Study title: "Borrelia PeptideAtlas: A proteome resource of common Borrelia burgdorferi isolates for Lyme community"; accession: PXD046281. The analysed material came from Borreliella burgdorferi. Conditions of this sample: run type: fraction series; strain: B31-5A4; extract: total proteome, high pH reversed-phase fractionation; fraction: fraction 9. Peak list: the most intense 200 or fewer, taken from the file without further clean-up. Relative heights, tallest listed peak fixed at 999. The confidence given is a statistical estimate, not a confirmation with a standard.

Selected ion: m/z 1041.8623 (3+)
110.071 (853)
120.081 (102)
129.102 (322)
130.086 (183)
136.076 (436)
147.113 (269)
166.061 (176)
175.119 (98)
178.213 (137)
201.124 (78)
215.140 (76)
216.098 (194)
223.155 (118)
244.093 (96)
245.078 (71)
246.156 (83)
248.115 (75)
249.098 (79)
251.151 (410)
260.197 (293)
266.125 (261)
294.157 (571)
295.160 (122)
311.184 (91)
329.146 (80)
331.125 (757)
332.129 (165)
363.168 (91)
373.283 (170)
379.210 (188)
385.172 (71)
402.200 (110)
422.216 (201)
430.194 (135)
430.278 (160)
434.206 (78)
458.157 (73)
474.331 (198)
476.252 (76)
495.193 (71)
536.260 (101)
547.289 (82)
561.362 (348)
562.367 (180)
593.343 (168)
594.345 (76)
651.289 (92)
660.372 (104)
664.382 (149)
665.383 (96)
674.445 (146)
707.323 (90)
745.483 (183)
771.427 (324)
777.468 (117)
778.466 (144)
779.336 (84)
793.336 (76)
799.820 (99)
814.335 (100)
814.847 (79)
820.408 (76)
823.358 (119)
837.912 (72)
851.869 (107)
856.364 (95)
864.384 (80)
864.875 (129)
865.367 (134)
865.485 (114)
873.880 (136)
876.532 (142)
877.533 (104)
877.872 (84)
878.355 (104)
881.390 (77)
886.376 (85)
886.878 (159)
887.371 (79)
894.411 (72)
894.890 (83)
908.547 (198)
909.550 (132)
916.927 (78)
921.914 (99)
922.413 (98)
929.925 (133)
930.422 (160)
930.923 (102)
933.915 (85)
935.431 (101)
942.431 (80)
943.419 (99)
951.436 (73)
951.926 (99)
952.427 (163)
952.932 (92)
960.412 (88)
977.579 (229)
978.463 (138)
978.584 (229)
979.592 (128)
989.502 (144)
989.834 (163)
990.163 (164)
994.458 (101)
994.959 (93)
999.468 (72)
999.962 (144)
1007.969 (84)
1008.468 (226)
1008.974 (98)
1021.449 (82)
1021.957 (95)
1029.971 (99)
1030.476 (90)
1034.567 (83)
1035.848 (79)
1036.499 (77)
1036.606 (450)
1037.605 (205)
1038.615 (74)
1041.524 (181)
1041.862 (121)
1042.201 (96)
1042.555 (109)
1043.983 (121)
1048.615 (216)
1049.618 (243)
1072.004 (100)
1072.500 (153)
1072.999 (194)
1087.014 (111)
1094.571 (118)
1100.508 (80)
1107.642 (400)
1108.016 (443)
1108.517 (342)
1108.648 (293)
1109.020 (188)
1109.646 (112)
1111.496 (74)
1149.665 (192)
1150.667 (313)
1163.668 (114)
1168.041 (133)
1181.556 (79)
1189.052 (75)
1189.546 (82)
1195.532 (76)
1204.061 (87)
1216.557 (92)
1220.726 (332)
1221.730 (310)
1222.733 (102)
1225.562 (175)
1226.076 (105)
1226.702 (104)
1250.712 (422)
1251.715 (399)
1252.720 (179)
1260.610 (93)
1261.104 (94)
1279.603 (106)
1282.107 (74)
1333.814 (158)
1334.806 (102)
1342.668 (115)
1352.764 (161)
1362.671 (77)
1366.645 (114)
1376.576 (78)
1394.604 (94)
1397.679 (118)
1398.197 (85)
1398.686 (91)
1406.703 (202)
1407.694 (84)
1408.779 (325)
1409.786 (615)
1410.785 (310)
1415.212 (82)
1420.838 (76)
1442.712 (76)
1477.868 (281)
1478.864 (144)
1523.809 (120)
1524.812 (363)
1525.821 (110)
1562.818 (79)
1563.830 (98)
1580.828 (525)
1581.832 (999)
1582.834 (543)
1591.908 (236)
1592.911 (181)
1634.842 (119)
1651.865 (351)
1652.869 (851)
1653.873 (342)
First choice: none found
Neutral mass: 3122.565 Da